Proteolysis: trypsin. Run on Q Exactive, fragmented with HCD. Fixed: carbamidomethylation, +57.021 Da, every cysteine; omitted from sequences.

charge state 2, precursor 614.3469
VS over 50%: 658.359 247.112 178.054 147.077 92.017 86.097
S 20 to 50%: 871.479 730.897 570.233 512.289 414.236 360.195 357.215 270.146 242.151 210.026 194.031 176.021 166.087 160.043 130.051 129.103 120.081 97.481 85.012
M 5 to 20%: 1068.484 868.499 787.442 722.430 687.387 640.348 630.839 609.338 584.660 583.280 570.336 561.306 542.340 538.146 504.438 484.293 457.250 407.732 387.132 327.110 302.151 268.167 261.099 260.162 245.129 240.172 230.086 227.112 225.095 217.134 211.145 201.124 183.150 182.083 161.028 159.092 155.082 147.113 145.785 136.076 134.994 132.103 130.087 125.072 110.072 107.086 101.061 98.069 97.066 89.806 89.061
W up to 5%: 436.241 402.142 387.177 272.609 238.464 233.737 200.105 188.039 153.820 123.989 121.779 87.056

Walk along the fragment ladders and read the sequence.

The precursor ion at m/z 614.3469 carries charge 2+, so its neutral mass is 1226.679 Da.

Reading the y ions from the C-terminus, with water plus a proton (19.018) as the start:
y1 147.077: +128.059 = Q
y2 260.162: +113.085 = L/I
y3 357.215: +97.053 = P
y4 414.236: +57.021 = G
y5 561.306: +147.070 = F
y6 658.359: +97.053 = P
y8 868.499: +210.140 = a gap that could be L/I + P
From the final y ion to the full peptide (MH+): 359.19 = an unread stretch

The b series is read from the N-terminus and starts from a proton (1.007):
b2 247.112: +246.105 = a gap that could be M(+15.99) + V
b3 360.195: +113.083 = L/I
b4 457.250: +97.055 = P
b5 570.336: +113.086 = L/I
b? 871.479: +301.143 = an unread stretch
Going from the last b ion to the whole peptide (MH+ minus water): 338.20 = an unread stretch

These steps get as far as (246.105 Da)LPLPFGPLQ, leaving the gaps open. Mass does not tell L from I, so L stands for either.

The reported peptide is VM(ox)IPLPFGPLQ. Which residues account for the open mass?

VM(ox) weighs 246.104, for the gap of 246.105.
The whole peptide comes to 1226.673 Da, against 1226.679 measured.

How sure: confident
Fragment assignments:
147.08  y1
260.16  y2
357.22  y3
414.24  y4
561.31  y5
658.36  y6
868.50  y8
247.11  b2
360.20  b3
457.25  b4
570.34  b5
871.48  b8
130.05  y1-NH3
242.15  y2-H2O
542.34  a5
268.17  int. GPL
302.15  int. PFG
512.29  int. PLPFG
609.34  int. PLPFGP
86.10  imm. L/I
120.08  imm. F